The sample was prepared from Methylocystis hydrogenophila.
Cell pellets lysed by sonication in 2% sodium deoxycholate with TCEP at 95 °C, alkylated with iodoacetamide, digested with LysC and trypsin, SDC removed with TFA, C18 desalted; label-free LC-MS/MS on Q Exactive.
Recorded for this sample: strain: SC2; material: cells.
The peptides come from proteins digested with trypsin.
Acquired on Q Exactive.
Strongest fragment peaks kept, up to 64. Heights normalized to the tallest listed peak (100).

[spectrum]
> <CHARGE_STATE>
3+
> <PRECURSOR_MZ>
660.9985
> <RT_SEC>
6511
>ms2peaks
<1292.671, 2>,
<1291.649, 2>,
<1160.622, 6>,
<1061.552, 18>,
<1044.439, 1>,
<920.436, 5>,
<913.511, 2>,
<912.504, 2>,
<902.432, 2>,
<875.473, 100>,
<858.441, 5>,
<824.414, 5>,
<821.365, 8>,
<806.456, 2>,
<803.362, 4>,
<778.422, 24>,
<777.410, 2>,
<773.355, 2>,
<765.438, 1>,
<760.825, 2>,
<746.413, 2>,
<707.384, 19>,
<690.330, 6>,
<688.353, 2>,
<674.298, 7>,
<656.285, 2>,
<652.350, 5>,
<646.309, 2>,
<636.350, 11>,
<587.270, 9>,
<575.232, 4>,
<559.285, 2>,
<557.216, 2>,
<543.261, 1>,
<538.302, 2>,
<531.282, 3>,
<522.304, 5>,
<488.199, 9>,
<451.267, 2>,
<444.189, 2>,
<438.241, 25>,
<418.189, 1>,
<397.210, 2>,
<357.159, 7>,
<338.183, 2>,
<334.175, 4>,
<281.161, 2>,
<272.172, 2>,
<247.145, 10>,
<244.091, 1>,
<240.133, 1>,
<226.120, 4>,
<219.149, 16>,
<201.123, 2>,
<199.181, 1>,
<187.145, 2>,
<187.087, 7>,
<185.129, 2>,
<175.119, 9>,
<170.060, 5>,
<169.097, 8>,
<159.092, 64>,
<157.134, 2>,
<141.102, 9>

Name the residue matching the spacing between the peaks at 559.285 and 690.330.
They sit 131.045 apart, and that matches methionine (M) (residue mass 131.040).

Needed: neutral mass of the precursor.
Neutral mass: 1979.974 Da; formula: (m/z − 1.00728) × 3.

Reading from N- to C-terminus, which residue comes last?
Arginine, i.e. R.

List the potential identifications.
1. VFSPAGMMVWPAANAIYR (99%)

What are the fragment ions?
141.102 is internal PA-CO | 157.134 is internal AI-CO | 159.092 is immonium W | 169.097 is internal PA | 175.119 is y1+ | 185.129 is internal AI | 219.149 is a2+ | 226.120 is internal PAG | 240.133 is internal PAA | 247.145 is b2+ | 334.175 is b3+ | 338.183 is y2+ | 357.159 is internal PAGM | 438.241 is y8++ | 451.267 is y3+ | 488.199 is internal PAGMM | 522.304 is y4+ | 531.282 is y9++ | 538.302 is internal PAANAI | 559.285 is b6+ | 587.270 is internal PAGMMV | 636.350 is y5+ | 690.330 is b7+ | 707.384 is y6+ | 778.422 is y7+ | 803.362 is b8-H2O+ | 821.365 is b8+ | 824.414 is y15++ | 858.441 is y8-NH3+ | 875.473 is y8+ | 902.432 is b9-H2O+ | 920.436 is b9+ | 1061.552 is y9+ | 1160.622 is y10+ | 1291.649 is y11+

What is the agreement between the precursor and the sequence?
Since the calculated m/z is 660.9989, the error works out to -0.7 ppm.